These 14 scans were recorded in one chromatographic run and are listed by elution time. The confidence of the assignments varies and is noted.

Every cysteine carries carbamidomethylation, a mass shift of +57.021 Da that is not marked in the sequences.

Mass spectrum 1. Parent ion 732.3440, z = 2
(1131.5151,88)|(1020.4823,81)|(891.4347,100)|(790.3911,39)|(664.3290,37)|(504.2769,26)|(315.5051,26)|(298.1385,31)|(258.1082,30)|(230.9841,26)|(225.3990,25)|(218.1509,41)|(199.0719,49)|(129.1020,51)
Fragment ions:
mz,ion
218.1509,y2 +AK
790.3911,y7
891.4347,y8 +T
1020.4823,y9 +E
129.1020,y1-H2O
1131.5151,y10-NH3
199.0719,b2-H2O
298.1385,b3-H2O
258.1082,int QE
Top hit: ESVQETGQQMQAK - 90%
Elemental formula: C58H98N18O24S
Theoretical neutral mass: 1462.6722 Da
Precursor error: +0.8 ppm
Bond coverage: 4 of 12
Precursor neutral mass: 1462.673 Da

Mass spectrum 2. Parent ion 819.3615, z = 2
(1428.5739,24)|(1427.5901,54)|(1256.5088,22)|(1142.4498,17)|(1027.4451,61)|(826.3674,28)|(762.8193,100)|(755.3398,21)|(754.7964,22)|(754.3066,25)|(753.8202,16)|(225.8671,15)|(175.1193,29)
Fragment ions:
mz,ion
175.1193,y1 +R
755.3398,y6
826.3674,y7 +A
1027.4451,y9 +SN
1142.4498,y10 +D
1256.5088,y11 +N
1427.5901,y13 +GN
762.8193,y14++ +P
753.8202,y14-H2O++
754.3066,y14-NH3++
Top hit: IPGNNDSNASYSQDR - 99%
Elemental formula: C65H100N22O28
Theoretical neutral mass: 1636.7077 Da
Precursor error: +0.4 ppm
Bond coverage: 8 of 14
Precursor neutral mass: 1636.708 Da

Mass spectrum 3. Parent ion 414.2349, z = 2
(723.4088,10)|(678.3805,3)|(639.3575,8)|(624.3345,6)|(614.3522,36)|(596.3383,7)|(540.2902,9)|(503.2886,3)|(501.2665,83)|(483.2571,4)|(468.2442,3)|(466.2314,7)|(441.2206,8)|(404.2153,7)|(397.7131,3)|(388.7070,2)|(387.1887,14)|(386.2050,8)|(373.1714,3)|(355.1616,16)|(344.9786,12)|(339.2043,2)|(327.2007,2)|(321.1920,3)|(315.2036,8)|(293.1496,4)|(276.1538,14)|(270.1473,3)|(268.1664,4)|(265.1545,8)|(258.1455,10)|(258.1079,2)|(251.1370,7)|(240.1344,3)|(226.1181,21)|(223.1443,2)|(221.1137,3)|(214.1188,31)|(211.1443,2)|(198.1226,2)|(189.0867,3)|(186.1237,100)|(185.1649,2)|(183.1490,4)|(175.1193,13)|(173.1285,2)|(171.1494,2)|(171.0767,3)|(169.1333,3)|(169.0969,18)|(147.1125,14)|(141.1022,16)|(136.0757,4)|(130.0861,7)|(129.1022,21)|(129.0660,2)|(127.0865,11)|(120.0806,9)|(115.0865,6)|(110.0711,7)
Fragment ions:
mz,ion
147.1125,y1 +K
276.1538,y2 +E
404.2153,y3 +Q
501.2665,y4 +P
251.1370,y4++
614.3522,y5 +L
214.1188,b2 +NV
327.2007,b3 +L
129.1022,y1-H2O
130.0861,y1-NH3
258.1455,y2-H2O
386.2050,y3-H2O
387.1887,y3-NH3
483.2571,y4-H2O
596.3383,y5-H2O
186.1237,a2
183.1490,int LP-CO
198.1226,int PQ-CO
211.1443,int LP
226.1181,int PQ
258.1079,int QE
339.2043,int LPQ
355.1616,int PQE
468.2442,int LPQE
Top hit: NVLPQEK - 99%
Elemental formula: C36H62N10O12
Theoretical neutral mass: 826.4549 Da
Precursor error: +0.5 ppm
Bond coverage: 5 of 6
Precursor neutral mass: 826.455 Da

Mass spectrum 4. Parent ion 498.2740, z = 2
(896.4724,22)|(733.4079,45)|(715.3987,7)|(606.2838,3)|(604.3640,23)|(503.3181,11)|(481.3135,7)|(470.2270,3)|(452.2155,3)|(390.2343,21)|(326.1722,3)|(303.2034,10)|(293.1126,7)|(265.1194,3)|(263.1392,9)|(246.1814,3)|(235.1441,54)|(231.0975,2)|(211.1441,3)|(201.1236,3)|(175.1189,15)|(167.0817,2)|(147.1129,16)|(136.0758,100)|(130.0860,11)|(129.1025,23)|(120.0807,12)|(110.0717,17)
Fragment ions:
mz,ion
147.1129,y1 +K
246.1814,y2 +V
303.2034,y3 +G
390.2343,y4 +S
503.3181,y5 +L
604.3640,y6 +T
733.4079,y7 +E
896.4724,y8 +Y
263.1392,b2 +VY
129.1025,y1-H2O
130.0860,y1-NH3
715.3987,y7-H2O
235.1441,a2
201.1236,int LS
231.0975,int ET
265.1194,int YE-CO
293.1126,int YE
136.0758,imm Y
Top hit: VYETLSGVK - 99%
Elemental formula: C45H74N10O15
Theoretical neutral mass: 994.5335 Da
Precursor error: -0.1 ppm
Bond coverage: 8 of 8
Precursor neutral mass: 994.533 Da

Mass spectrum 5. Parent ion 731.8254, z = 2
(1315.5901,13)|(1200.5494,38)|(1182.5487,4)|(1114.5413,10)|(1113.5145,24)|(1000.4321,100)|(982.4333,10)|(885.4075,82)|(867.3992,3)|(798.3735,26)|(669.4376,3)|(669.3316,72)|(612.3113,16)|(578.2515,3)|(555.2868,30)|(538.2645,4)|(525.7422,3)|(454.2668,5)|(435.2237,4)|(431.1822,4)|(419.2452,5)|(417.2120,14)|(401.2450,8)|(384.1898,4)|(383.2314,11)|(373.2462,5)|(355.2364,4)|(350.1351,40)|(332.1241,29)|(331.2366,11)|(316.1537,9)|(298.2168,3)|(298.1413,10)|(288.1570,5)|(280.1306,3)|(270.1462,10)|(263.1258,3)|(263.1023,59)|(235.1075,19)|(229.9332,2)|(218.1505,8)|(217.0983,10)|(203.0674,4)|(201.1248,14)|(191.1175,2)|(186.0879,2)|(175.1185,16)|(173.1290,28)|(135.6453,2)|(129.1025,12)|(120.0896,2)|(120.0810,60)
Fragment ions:
mz,ion
175.1185,y1 +R
555.2868,y5
612.3113,y6 +G
669.3316,y7 +G
798.3735,y8 +E
885.4075,y9 +S
1000.4321,y10 +D
1113.5145,y11 +L
1200.5494,y12 +S
263.1023,b2 +FD
350.1351,b3 +S
578.2515,b5 +LD
384.1898,y3-NH3
538.2645,y5-NH3
867.3992,y9-H2O
1182.5487,y12-H2O
332.1241,b3-H2O
235.1075,a2
173.1290,int SL-CO
201.1248,int SL
203.0674,int DS
120.0810,imm F
Top hit: FDSLDSEGGPGPER - 99%
Elemental formula: C61H91N17O25
Theoretical neutral mass: 1461.6372 Da
Precursor error: -0.7 ppm
Bond coverage: 9 of 13
Precursor neutral mass: 1461.636 Da

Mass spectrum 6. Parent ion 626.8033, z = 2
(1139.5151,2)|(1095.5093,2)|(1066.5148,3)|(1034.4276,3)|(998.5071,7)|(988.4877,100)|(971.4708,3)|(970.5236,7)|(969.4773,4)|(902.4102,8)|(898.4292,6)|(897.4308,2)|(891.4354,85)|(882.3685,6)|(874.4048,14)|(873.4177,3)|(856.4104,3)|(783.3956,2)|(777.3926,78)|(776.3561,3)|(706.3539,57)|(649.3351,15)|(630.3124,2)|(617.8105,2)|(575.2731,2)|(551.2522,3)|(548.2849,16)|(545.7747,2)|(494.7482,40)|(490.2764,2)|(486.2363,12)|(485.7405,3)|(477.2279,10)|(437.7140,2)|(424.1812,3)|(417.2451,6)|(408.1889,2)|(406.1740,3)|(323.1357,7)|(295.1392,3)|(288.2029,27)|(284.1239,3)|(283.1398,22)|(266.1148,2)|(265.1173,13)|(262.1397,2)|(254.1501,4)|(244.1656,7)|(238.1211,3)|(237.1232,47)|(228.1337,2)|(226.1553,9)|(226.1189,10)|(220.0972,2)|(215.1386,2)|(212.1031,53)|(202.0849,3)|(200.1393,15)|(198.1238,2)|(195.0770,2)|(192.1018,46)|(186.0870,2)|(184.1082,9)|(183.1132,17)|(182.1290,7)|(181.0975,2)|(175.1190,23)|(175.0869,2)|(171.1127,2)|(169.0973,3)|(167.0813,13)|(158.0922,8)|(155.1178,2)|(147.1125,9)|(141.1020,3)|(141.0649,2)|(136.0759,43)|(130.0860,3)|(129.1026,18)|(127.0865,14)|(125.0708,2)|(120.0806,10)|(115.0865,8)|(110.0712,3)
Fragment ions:
mz,ion
175.1190,y1 +R
288.2029,y2 +L
417.2451,y3 +E
548.2849,y4 +M
649.3351,y5 +T
706.3539,y6 +G
777.3926,y7 +A
891.4354,y8 +N
988.4877,y9 +P
494.7482,y9++
265.1173,b2 +YT
158.0922,y1-NH3
873.4177,y8-H2O
874.4048,y8-NH3
485.7405,y9-H2O++
486.2363,y9-NH3++
237.1232,a2
184.1082,int PN-CO
186.0870,int NA
212.1031,int PN
283.1398,int PNA
136.0759,imm Y
Top hit: YTPNAGTMELR - 99%
Elemental formula: C53H85N15O18S
Theoretical neutral mass: 1251.5918 Da
Precursor error: +0.2 ppm
Bond coverage: 9 of 10
Precursor neutral mass: 1251.592 Da

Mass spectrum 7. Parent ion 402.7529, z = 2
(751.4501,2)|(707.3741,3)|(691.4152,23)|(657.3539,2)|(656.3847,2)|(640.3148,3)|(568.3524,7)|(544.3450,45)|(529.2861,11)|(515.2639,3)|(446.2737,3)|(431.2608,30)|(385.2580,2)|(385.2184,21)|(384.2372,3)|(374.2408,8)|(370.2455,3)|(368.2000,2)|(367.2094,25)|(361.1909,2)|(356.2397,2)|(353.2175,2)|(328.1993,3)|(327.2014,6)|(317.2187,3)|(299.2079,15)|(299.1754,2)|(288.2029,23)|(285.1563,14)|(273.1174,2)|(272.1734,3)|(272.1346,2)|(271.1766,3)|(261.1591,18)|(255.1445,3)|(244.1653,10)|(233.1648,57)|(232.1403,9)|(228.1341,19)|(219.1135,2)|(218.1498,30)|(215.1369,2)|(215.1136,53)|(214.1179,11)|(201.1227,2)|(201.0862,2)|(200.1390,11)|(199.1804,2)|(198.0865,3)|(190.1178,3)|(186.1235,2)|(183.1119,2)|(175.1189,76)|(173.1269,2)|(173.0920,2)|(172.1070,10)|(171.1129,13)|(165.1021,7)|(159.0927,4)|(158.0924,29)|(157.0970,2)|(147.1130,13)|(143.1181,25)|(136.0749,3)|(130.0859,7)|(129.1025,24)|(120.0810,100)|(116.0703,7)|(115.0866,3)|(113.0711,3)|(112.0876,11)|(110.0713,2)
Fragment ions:
mz,ion
147.1130,y1 +K
218.1498,y2 +A
317.2187,y3 +V
544.3450,y6 +IGG
691.4152,y7 +F
261.1591,b2 +IF
374.2408,b3 +I
431.2608,b4 +G
129.1025,y1-H2O
130.0859,y1-NH3
200.1390,y2-H2O
201.1227,y2-NH3
299.2079,y3-H2O
233.1648,a2
214.1179,int GGV
228.1341,int IGG
285.1563,int GGVA
327.2014,int IGGV
120.0810,imm F
Top hit: IFIGGVAK - 99%
Elemental formula: C39H65N9O9
Theoretical neutral mass: 803.4905 Da
Precursor error: +0.9 ppm
Bond coverage: 7 of 7
Precursor neutral mass: 803.491 Da

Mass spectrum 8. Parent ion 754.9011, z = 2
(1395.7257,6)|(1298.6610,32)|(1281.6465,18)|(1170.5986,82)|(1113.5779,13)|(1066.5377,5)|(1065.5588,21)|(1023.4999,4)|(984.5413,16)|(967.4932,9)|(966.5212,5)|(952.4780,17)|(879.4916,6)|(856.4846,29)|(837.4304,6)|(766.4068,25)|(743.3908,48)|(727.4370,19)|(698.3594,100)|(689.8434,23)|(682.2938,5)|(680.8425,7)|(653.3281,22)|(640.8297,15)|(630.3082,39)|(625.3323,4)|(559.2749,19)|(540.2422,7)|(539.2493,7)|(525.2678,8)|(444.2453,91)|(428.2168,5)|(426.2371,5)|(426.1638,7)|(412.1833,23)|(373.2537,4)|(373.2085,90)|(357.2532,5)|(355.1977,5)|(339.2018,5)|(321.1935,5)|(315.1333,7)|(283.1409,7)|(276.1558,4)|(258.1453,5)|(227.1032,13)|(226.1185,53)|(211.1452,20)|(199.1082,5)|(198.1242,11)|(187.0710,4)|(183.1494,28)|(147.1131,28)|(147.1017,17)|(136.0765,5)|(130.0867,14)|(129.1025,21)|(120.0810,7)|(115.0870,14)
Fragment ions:
mz,ion
147.1131,y1 +K
276.1558,y2 +E
373.2085,y3 +P
444.2453,y4 +A
559.2749,y5 +D
630.3082,y6 +A
743.3908,y7 +L
856.4846,y8 +L
984.5413,y9 +Q
1113.5779,y10 +E
1170.5986,y11 +G
1298.6610,y12 +Q
1395.7257,y13 +P
698.3594,y13++
211.1452,b2 +LP
339.2018,b3 +Q
525.2678,b5 +GE
653.3281,b6 +Q
766.4068,b7 +L
879.4916,b8 +L
1065.5588,b10 +AD
129.1025,y1-H2O
130.0867,y1-NH3
258.1453,y2-H2O
355.1977,y3-H2O
426.2371,y4-H2O
966.5212,y9-H2O
967.4932,y9-NH3
1281.6465,y12-NH3
640.8297,y12-H2O++
689.8434,y13-NH3++
321.1935,b3-H2O
183.1494,a2
625.3323,a6
187.0710,int GE
198.1242,int PQ-CO
199.1082,int PE-CO
226.1185,int PQ
227.1032,int PE
283.1409,int PQG
412.1833,int PQGE
428.2168,int GEQL
540.2422,int PQGEQ
Top hit: LPQGEQLLADAPEK - 99%
Elemental formula: C66H109N17O23
Theoretical neutral mass: 1507.7882 Da
Precursor error: -0.4 ppm
Bond coverage: 13 of 13
Precursor neutral mass: 1507.788 Da

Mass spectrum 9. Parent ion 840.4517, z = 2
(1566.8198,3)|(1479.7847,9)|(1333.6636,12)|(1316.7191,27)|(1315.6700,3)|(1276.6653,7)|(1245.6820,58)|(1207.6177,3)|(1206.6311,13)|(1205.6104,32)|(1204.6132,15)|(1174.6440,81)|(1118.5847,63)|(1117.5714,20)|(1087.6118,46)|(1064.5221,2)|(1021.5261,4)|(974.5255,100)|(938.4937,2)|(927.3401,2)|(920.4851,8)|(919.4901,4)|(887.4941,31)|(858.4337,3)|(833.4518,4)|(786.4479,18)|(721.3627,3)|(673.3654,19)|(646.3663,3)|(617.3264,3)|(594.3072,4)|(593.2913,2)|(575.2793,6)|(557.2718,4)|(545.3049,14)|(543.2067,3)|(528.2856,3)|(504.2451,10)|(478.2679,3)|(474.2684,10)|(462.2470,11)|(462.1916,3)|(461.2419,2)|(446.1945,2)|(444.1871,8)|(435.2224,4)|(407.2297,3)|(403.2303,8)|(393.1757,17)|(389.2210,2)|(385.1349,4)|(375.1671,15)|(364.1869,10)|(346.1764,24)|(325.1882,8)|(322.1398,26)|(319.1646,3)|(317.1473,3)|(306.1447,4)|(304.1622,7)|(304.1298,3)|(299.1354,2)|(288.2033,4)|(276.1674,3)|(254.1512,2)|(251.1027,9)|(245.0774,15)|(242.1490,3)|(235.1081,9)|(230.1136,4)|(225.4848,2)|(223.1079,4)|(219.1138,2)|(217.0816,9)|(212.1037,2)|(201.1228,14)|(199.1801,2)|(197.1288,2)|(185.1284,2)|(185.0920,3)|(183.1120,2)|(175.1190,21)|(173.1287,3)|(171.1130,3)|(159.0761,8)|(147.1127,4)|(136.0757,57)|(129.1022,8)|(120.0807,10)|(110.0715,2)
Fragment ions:
mz,ion
175.1190,y1 +R
304.1622,y2 +E
403.2303,y3 +V
474.2684,y4 +A
545.3049,y5 +A
673.3654,y6 +Q
786.4479,y7 +L
887.4941,y8 +T
974.5255,y9 +S
1087.6118,y10 +L
1174.6440,y11 +S
1245.6820,y12 +A
1316.7191,y13 +A
1479.7847,y14 +Y
1566.8198,y15 +S
201.1228,b2 +IS
364.1869,b3 +Y
435.2224,b4 +A
593.2913,b6 +AS
1206.6311,b12
183.1120,b2-H2O
346.1764,b3-H2O
575.2793,b6-H2O
173.1287,a2
407.2297,a4
159.0761,int AS
171.1130,int AV
212.1037,int AAS-H2O
223.1079,int SY-CO
230.1136,int AAS
235.1081,int YA
242.1490,int LQ
251.1027,int SY
304.1298,int SYA-H2O
306.1447,int YAA
322.1398,int SYA
393.1757,int SYAA
136.0757,imm Y
Top hit: ISYAASLSTLQAAVER - 99%
Elemental formula: C73H122N20O25
Theoretical neutral mass: 1678.8890 Da
Precursor error: -0.1 ppm
Bond coverage: 15 of 15
Precursor neutral mass: 1678.889 Da

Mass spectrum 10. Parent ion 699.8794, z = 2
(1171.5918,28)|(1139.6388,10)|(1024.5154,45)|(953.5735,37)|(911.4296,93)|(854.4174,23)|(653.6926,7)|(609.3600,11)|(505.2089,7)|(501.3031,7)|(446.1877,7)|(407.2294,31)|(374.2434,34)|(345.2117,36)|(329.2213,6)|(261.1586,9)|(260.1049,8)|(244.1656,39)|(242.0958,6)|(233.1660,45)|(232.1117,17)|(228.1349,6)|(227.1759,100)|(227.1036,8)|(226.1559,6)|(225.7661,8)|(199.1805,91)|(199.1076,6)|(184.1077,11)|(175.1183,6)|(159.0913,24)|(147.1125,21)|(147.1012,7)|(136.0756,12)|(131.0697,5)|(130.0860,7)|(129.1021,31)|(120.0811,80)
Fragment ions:
mz,ion
147.1125,y1 +K
345.2117,y3 +PT
501.3031,y5 +GV
953.5735,y9
1139.6388,y10 +W
260.1049,b2 +QM
446.1877,b3 +W
129.1021,y1-H2O
130.0860,y1-NH3
242.0958,b2-H2O
232.1117,a2
159.0913,imm W
Top hit: QMWPELIGVPTK - 80%
Precursor neutral mass: 1397.744 Da

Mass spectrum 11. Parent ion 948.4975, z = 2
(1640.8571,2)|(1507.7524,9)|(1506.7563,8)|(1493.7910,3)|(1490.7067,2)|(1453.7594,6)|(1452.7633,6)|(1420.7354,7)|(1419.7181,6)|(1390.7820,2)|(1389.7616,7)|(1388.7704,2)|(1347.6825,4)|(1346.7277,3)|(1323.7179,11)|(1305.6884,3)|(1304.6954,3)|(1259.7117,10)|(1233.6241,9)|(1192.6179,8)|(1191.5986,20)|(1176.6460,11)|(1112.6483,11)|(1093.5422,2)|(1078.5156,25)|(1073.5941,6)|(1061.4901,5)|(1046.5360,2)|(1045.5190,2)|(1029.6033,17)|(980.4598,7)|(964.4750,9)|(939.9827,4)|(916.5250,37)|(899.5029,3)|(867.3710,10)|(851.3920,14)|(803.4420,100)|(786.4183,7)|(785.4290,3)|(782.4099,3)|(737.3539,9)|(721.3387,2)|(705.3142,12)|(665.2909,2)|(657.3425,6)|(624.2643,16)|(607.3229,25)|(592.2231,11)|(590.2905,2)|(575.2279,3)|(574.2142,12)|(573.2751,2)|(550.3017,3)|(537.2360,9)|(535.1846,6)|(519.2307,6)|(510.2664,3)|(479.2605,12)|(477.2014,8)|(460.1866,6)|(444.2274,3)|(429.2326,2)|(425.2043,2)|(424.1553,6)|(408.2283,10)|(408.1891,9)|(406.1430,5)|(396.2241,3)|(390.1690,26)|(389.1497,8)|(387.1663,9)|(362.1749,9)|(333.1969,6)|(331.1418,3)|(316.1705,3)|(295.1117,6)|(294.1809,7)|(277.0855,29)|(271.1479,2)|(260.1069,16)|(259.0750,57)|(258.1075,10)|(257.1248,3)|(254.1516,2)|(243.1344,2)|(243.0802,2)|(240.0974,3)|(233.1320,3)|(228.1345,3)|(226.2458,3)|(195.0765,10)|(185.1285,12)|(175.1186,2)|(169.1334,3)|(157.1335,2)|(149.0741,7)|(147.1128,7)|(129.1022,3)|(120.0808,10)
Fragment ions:
mz,ion
147.1128,y1 +K
294.1809,y2 +F
408.2283,y3 +N
479.2605,y4 +A
550.3017,y5 +A
607.3229,y6 +G
803.4420,y8 +PV
916.5250,y9 +L
1029.6033,y10 +I
1176.6460,y11 +M[Oxidation]
1323.7179,y12 +F
1452.7633,y13 +E
185.1285,b2 +LA
316.1705,b3 +M
444.2274,b4 +Q
573.2751,b5 +E
867.3710,b7 +FM[Oxidation]
980.4598,b8 +I
1093.5422,b9 +L
129.1022,y1-H2O
590.2905,y6-NH3
786.4183,y8-NH3
899.5029,y9-NH3
1112.6483,y11-CH4SO
1259.7117,y12-CH4SO
782.4099,y14-NH3++
157.1335,a2
939.9827,p-NH3++
228.1345,int VGA
254.1516,int PVG
257.1248,int AAN
331.1418,int AMQ
389.1497,int MQE
396.2241,int PVGAA
406.1430,int EFM[Oxidation]-H2O
424.1553,int EFM[Oxidation]
460.1866,int AMQE
510.2664,int PVGAAN
537.2360,int EFM[Oxidation]I
120.0808,imm F
1453.7594,y13 isotope
Top hit: LAMQEFM[Oxidation]ILPVGAANFK - 90%
Elemental formula: C87H138N20O23S2
Theoretical neutral mass: 1894.9685 Da
Precursor error: +6.3 ppm
Bond coverage: 14 of 16
Precursor neutral mass: 1894.980 Da

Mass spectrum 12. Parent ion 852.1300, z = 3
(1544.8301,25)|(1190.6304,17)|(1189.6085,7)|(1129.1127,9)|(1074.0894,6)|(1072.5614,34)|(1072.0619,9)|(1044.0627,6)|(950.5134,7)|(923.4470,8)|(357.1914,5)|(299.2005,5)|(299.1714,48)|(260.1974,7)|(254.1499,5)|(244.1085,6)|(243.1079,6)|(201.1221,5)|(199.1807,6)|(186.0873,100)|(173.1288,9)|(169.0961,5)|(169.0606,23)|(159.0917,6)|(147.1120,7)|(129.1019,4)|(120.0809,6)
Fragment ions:
mz,ion
147.1120,y1 +K
260.1974,y2 +L
1544.8301,y13
950.5134,y16++ +QNI
1072.0619,y18++ +GW
186.0873,b2 +GQ
299.1714,b3 +I
129.1019,y1-H2O
169.0606,b2-NH3
173.1288,int IS-CO
201.1221,int IS
243.1079,int QN
244.1085,int GW
357.1914,int IGW
159.0917,imm W
Top hit: GQIIGWQNIELISDRPLETMLK - 90%
Elemental formula: C114H188N30O34S
Theoretical neutral mass: 2553.3625 Da
Precursor error: +2.2 ppm
Bond coverage: 7 of 21
Precursor neutral mass: 2553.368 Da

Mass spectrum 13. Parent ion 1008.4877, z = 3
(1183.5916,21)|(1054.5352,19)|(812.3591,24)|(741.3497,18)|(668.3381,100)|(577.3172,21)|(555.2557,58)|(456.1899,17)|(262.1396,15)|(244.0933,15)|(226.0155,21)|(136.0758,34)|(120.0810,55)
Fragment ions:
mz,ion
262.1396,y2 +DK
577.3172,y5 +TTI
1054.5352,y10
1183.5916,y11 +E
555.2557,b5
668.3381,b6 +I
244.0933,int GAD
456.1899,int PWGD
120.0810,imm F
136.0758,imm Y
Top hit: RDPADIPWGDLGADYVVESSGVFTTIDK - 60%
Precursor neutral mass: 3022.441 Da

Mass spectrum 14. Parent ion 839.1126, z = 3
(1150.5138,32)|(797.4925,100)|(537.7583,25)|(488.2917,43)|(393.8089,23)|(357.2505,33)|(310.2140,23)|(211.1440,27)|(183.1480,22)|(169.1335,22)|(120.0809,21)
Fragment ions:
mz,ion
357.2505,y3 +PIK
488.2917,y4 +M
797.4925,y7 +PLV
1150.5138,b9
183.1480,int LP-CO
211.1440,int LP
310.2140,int PLV
Top hit: IEDEYRVNMILDNLPLVMPIK - 60%
Precursor neutral mass: 2514.316 Da

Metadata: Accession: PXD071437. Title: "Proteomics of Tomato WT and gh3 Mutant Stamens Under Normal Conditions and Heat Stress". In terms of species, the sample is from Solanum lycopersicum. Recorded for this sample: strain: Micro-Tom; material: stamens from 10 mm floral buds. Cleavage enzyme: trypsin. These spectra were measured on Q Exactive.